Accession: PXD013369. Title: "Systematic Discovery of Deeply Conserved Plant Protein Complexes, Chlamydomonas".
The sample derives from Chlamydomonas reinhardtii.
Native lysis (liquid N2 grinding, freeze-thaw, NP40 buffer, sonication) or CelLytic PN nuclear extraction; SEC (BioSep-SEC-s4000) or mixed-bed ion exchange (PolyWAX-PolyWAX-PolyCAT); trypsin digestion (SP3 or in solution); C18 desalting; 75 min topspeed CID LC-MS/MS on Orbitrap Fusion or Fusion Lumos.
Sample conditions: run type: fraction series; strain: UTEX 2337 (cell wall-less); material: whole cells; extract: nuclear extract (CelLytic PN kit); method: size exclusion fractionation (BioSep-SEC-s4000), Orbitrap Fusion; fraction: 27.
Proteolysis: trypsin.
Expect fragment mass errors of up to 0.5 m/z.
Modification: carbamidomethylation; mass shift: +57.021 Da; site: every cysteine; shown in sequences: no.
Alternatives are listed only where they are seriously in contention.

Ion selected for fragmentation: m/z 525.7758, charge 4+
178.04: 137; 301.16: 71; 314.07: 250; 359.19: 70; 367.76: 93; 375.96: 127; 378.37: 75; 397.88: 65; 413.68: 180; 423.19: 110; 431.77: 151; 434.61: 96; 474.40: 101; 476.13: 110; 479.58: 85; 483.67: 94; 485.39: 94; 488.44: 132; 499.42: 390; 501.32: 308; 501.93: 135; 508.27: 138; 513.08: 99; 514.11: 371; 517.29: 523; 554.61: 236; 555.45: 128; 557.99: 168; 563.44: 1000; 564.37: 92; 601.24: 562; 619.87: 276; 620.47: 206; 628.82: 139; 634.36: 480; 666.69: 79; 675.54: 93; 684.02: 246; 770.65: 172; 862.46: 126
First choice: AKYNQEQIQELAHISATR - 90%
Matched intensity: 39%; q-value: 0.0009; Precursor neutral mass: 2099.074 Da
Assigned peaks:
mz,ion
367.76,b6++
378.37,y7++
413.68,y11+++
431.77,b7++
488.44,b8++
499.42,y9++ or y13+++
563.44,y10++
619.87,y11++
634.36,y16+++
684.02,y12++
862.46,b7+